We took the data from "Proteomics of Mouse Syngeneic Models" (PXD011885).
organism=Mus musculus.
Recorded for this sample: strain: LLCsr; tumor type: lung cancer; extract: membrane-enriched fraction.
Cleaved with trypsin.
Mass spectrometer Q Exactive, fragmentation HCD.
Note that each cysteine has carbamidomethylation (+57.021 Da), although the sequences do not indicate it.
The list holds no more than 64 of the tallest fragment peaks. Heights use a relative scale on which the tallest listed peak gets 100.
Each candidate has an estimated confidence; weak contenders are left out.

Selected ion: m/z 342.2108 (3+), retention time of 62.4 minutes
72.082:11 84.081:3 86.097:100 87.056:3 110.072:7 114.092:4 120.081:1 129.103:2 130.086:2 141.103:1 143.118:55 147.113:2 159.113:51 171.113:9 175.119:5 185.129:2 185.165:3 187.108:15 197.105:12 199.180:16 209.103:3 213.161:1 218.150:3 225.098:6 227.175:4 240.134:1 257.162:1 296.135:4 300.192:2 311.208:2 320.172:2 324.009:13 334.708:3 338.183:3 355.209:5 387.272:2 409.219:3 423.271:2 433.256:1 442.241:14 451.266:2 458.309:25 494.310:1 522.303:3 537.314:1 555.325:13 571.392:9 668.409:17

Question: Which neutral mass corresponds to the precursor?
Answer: Applying (m/z − 1.00728) × 3 yields 1023.611 Da.

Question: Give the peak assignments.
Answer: 72.082 -> Imm-V, 84.081 -> Imm-K-NH3, 86.097 -> Imm-L/I, 110.072 -> Imm-H, 129.103 -> y1-H2O, 130.086 -> y1-NH3, 143.118 -> a2, 147.113 -> y1, 159.113 -> int. SV-CO, 171.113 -> b2, 185.165 -> int. VL-CO, 187.108 -> int. SV, 197.105 -> int. SH-CO, 199.180 -> int. LL-CO, 209.103 -> int. HA, 213.161 -> int. VL, 218.150 -> y2, 225.098 -> int. SH, 227.175 -> int. LL, 240.134 -> b3-H2O, 296.135 -> int. SHA, 300.192 -> int. LSV, 334.708 -> y6^2+, 338.183 -> y3-NH3, 355.209 -> y3, 409.219 -> int. LSHA, 442.241 -> y4, 451.266 -> int. LLSH, 537.314 -> y5-H2O, 555.325 -> y5, 668.409 -> y6

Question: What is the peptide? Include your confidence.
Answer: GLSVLLSHAK, probability 99%

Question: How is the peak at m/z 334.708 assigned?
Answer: You are looking at y6^2+ at m/z 334.708, which corresponds to the last 6 residues (LLSHAK), charge 2+.